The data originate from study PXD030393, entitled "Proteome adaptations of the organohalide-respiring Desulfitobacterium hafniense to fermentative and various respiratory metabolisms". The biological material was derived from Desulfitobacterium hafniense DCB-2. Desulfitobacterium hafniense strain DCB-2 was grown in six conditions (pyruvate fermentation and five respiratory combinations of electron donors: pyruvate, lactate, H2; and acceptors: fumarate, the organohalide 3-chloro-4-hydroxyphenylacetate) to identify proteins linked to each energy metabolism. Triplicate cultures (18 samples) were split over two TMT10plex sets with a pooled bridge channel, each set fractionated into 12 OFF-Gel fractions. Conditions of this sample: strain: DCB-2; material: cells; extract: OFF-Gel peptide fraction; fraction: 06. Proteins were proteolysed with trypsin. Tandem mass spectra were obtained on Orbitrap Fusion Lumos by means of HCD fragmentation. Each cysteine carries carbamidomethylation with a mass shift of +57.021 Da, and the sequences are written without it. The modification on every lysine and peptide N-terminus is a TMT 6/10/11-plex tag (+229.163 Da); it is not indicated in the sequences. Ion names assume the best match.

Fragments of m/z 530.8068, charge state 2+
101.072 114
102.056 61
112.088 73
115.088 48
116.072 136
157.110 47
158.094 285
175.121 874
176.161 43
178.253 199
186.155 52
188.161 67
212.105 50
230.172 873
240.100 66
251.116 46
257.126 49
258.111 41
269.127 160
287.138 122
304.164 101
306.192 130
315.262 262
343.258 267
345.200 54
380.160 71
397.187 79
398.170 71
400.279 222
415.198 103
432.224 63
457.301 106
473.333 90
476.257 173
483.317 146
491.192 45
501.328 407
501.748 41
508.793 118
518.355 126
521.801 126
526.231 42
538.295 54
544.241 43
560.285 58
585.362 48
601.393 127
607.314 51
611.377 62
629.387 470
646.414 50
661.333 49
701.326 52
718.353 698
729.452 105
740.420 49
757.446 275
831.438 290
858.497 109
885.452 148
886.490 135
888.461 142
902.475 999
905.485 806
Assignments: y1 175.12; cleaved tag 230.17; y6 718.35; b4 629.39; b3 501.33; y1-NH3 158.09; b5 757.45; b1 343.26; a1 315.26; b2 400.28; b3-H2O 483.32; b6 886.49; a4 601.39; prec-H2O 2+ 521.80; y2-NH3 287.14; imm. Q 101.07; a6 858.50; a5 729.45; y3-NH3 415.20; y2 304.16; a3 473.33; imm. R-NH3 112.09; internal QE-H2O 240.10; y3 432.22; b4-H2O 611.38; imm. E 102.06; y4 560.29; y6-NH3 701.33; y5 661.33; internal QQ 257.13; b5-NH3 740.42; y1-H2O 157.11; internal QE 258.11
Candidate sequences:
- IGTQQER (99%)
PTMs: only the fixed ones; Chemical formula: C41[13C]4H78N13[15N]O15; Theoretical neutral mass: 1059.5876 Da; Precursor error: +10.8 ppm; Backbone bonds with an ion: 6 of 6; Protein: aminodeoxychorismate synthase (Dhaf_4443, B8FVP6); Neutral mass: 1059.599 Da